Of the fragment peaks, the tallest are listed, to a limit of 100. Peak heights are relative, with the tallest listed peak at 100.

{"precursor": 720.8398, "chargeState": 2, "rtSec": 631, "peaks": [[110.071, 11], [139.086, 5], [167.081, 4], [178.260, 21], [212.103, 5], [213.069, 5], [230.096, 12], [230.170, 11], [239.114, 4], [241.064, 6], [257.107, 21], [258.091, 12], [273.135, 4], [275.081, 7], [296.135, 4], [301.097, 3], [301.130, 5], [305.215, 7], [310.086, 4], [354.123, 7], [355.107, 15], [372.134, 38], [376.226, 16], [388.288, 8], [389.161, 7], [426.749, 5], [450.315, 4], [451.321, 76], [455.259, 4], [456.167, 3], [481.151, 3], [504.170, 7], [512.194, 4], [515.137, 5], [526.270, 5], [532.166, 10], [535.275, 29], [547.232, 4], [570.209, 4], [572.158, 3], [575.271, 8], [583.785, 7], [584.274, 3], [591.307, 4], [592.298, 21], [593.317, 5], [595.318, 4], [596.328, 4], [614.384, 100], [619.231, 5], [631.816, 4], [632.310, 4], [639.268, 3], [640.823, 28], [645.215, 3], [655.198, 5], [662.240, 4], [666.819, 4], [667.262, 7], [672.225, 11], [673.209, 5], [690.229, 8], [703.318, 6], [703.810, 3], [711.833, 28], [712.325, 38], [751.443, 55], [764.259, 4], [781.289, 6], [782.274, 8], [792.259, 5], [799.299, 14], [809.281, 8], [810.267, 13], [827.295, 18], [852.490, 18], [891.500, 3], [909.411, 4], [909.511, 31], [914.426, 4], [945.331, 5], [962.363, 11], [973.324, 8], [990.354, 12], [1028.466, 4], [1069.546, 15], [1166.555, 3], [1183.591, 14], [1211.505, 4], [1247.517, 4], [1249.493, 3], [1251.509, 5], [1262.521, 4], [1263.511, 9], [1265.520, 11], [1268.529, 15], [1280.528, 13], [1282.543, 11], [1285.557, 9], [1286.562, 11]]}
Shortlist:
1. C(+57.02)PNC(+57.02)GTHYK(+304.21) | 99%
Mods: carbamidomethylation on C1, carbamidomethylation on C4 and a TMTpro tag on K9; Monoisotopic mass: 1439.6610 Da; Precursor error: +2.8 ppm; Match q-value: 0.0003; Measured neutral mass: 1439.665 Da
Ion assignments: 110.07: H immonium, 212.10: PN internal, 230.10: a2, 239.11: TH internal, 258.09: b2, 273.14: HY-CO internal, 275.08: NC(+57.02) internal, 296.14: GTH internal, 301.13: HY internal, 305.22: intact tag, 354.12: b3-H2O, 355.11: b3-NH3, 372.13: b3, 426.75: y4²⁺, 451.32: y1, 455.26: y5²⁺, 456.17: C(+57.02)GTH internal, 504.17: a4, 515.14: b4-NH3, 526.27: y6-H2O²⁺, 532.17: b4, 535.28: y6²⁺, 572.16: b5-NH3, 583.79: y7-NH3²⁺, 592.30: y7²⁺, 614.38: y2, 631.82: y8-H2O²⁺, 632.31: y8-NH3²⁺, 640.82: y8²⁺, 662.24: a6, 667.26: PNC(+57.02)GTH internal, 672.23: b6-H2O, 673.21: b6-NH3, 690.23: b6, 711.83: precursor-H2O²⁺, 712.33: precursor-NH3²⁺, 751.44: y3, 799.30: a7, 809.28: b7-H2O, 810.27: b7-NH3, 827.30: b7, 852.49: y4, 891.50: y5-H2O, 909.51: y5, 962.36: a8, 973.32: b8-NH3, 990.35: b8, 1069.55: y6, 1166.56: y7-NH3, 1183.59: y7

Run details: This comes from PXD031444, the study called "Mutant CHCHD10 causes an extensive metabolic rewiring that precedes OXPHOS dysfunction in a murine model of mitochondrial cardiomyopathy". Source species: Mus musculus. Conditions of this sample: material: heart. Proteolysis was carried out with trypsin. The fragmentation method was HCD, and the measurements were made on Orbitrap Fusion Lumos.